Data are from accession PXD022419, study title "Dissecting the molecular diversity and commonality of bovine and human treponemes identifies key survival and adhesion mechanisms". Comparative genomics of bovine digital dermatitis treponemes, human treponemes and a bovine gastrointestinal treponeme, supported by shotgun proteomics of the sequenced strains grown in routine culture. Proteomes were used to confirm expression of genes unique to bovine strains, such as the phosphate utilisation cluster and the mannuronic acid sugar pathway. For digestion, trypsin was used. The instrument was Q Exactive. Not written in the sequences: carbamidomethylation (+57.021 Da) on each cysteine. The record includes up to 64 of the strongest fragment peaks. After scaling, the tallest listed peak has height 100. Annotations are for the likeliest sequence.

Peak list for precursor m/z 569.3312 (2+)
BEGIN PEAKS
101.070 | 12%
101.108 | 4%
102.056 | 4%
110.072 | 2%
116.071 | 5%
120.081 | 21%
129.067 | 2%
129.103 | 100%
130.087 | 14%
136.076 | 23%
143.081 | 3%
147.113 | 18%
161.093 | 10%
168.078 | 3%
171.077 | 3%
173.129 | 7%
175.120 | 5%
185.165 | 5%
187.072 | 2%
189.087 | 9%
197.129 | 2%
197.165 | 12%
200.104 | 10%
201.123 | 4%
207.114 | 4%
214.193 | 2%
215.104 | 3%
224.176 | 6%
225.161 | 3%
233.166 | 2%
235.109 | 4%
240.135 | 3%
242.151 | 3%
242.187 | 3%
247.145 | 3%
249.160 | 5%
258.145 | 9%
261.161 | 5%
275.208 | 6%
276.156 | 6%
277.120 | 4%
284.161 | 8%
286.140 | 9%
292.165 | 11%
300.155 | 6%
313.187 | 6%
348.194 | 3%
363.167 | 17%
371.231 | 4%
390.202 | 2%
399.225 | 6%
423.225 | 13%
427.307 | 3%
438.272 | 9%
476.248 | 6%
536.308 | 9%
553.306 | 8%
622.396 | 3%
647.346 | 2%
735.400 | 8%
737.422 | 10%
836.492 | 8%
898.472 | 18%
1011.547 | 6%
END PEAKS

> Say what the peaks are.
147.113  y1
275.208  y2
438.272  y3
622.396  y5
737.422  y6
836.492  y7
189.087  b2
129.103  y1-H2O
130.087  y1-NH3
171.077  b2-H2O
284.161  b3-H2O
161.093  a2
286.140  int VDA
300.155  int DAI
348.194  int AIY
399.225  int IVDA
101.108  Imm-K
136.076  Imm-Y

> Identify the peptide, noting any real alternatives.
TSIVDAIYKK
Assignment confidence: almost certain
Further peaks fit a co-eluting peptide: KLYAQLFEK, charge 2, m/z 570.33; its peaks: b2 242.187, y2 276.156, y3 423.225, y4 536.308, y7 898.472, y8 1011.547